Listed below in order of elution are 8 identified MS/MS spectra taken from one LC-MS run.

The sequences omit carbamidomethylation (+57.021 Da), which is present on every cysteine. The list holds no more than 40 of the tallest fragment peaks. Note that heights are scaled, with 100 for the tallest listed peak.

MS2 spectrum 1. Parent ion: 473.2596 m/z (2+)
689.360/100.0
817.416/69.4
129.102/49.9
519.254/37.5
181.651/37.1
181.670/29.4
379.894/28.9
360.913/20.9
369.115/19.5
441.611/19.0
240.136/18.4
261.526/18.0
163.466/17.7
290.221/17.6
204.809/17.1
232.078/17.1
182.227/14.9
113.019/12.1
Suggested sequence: KQGLSGAER - 90%
Molecular formula: C38H68N14O14; Intensity explained: 41%; Species: Mycobacterium tuberculosis
Ions assigned:
689.360 y7
817.416 y8
519.254 y5
240.136 b2-NH3

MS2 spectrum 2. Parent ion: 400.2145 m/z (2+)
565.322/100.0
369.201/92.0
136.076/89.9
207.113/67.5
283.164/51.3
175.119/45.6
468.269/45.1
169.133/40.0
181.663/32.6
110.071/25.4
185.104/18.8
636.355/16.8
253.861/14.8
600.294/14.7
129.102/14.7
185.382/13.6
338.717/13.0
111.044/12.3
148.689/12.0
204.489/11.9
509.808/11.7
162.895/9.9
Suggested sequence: YAPVHGR - 99%
Molecular formula: C36H54N12O9; Intensity explained: 71%; Species: Mycobacterium tuberculosis
Ions assigned:
565.322 y5
369.201 y3
136.076 immonium Y
207.113 a2
283.164 y5++
175.119 y1
468.269 y4
110.071 immonium H
636.355 y6

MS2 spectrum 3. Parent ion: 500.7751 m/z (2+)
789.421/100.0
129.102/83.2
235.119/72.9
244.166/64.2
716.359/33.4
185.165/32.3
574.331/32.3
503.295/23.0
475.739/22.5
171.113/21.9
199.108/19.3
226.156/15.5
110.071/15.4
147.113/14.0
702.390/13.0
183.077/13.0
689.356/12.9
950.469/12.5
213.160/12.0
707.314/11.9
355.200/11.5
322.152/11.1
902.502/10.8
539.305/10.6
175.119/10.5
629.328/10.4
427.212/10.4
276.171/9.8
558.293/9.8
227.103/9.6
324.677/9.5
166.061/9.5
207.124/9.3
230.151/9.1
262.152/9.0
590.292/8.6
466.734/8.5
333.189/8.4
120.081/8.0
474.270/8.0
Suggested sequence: TPIVVNDSR - 90%
Molecular formula: C42H73N13O15; Intensity explained: 10%; Species: Mycobacterium tuberculosis
Ions assigned:
171.113 a2
199.108 b2
689.356 y6
175.119 y1
262.152 y2
590.292 y5
Likely co-fragmented peptide: VLSQAGIASR [z=2] - b2 213.160, y3 333.189, y5 503.295, y6 574.331, y7 702.390, y8 789.421, y9 902.502

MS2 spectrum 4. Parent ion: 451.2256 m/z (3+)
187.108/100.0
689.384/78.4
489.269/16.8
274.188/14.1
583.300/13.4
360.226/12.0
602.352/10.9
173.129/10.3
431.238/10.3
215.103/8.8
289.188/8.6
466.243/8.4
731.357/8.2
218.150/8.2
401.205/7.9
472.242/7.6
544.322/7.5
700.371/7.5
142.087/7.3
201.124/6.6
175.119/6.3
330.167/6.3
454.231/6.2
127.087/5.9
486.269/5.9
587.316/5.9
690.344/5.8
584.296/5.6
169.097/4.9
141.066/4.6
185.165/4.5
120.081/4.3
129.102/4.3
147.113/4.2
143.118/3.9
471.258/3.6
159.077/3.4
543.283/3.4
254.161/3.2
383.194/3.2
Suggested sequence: ADPRPDPDELAR - 90%
Molecular formula: C56H90N18O21; Intensity explained: 9%; Species: Mycobacterium tuberculosis
Ions assigned:
583.300 y10++
731.357 b7-H2O
700.371 y6
175.119 y1
471.258 y4-NH3
159.077 a2

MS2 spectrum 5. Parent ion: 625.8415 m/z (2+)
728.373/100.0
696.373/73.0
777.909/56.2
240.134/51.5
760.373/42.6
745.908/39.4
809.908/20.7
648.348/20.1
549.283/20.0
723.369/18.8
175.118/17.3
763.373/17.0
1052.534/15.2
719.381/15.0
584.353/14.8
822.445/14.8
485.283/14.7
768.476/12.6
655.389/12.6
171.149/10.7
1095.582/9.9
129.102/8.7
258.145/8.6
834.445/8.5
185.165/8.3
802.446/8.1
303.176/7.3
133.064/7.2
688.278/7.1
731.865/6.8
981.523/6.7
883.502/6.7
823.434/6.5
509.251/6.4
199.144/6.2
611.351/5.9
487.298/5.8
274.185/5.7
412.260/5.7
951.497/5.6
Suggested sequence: VVTEVGSALYGR - 90%
Molecular formula: C55H91N15O18; Intensity explained: 14%; Species: Mycobacterium tuberculosis
Ions assigned:
648.348 y6-H2O
723.369 y7
175.118 y1
1052.534 y10
822.445 y8
171.149 a2
199.144 b2

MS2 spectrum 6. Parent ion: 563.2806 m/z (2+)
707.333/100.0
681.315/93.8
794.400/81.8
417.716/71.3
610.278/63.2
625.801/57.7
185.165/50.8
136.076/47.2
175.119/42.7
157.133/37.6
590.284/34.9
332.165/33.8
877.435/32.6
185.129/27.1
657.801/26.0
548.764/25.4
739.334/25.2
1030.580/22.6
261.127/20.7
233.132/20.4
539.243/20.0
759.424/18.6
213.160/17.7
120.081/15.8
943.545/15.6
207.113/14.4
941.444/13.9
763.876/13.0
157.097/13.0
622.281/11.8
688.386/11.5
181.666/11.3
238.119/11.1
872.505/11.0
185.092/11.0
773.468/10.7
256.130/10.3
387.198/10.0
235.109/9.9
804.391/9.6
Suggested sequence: ALM[Oxidation]LAACFGR - 99%
Molecular formula: C48H80N14O13S2; Intensity explained: 39%; Species: Mycobacterium tuberculosis
Ions assigned:
681.315 y6
794.400 y7
610.278 y5
175.119 y1
157.133 a2
332.165 b3
877.435 y8-CH4SO
185.129 b2
539.243 y4
120.081 immonium F
941.444 y8

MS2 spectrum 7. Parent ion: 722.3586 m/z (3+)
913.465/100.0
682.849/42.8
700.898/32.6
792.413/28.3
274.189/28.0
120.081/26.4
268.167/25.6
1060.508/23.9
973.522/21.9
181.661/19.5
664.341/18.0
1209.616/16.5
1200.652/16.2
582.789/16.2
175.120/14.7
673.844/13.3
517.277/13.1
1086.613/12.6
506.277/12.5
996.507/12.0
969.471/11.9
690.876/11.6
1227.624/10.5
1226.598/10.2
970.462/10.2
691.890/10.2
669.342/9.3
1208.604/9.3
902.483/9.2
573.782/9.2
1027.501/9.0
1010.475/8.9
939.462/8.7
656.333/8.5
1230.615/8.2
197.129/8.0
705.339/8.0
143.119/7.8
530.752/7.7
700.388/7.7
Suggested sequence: ADDVVRPTDVGTFAGFGADVR - 90%
Molecular formula: C94H145N27O32; Intensity explained: 26%; Species: Mycobacterium tuberculosis
Ions assigned:
792.413 y8
274.189 y2
120.081 immonium F
664.341 y6
175.120 y1
517.277 y5
969.471 b9
1226.598 b12
1208.604 b12-H2O
939.462 y9
656.333 b6

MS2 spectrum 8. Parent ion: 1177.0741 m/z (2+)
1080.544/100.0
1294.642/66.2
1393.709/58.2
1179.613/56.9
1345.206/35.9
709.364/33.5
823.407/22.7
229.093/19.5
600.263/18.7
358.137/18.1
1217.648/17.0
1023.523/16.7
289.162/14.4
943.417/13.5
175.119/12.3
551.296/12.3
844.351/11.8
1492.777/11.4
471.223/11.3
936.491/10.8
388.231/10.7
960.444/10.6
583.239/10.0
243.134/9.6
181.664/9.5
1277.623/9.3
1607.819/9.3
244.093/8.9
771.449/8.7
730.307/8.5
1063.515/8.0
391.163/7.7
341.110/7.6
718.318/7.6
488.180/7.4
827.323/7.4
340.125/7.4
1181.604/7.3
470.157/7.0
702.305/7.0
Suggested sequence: LENNEFNVVDVGSLNGTYVNR - 99%
Molecular formula: C101H157N29O36; Intensity explained: 82%; Species: Mycobacterium tuberculosis
Ions assigned:
1080.544 y10
1294.642 y12
1393.709 y13
1179.613 y11
709.364 y6
823.407 y7
229.093 NN internal
600.263 b5
358.137 ENN internal
1023.523 y9
289.162 y2
943.417 b8-NH3
175.119 y1
551.296 y4
844.351 b7-NH3
1492.777 y14
471.223 b4
936.491 y8
388.231 y3
960.444 b8
583.239 b5-NH3
243.134 b2
1277.623 y12-NH3
244.093 EN internal
730.307 b6-NH3
1063.515 y10-NH3
391.163 NEF internal
340.125 ENN-H2O internal

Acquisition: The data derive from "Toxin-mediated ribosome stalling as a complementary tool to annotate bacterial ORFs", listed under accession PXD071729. The sample originates from Mycobacterium tuberculosis H37Rv. Digest: trypsin. Instrument | Orbitrap Eclipse.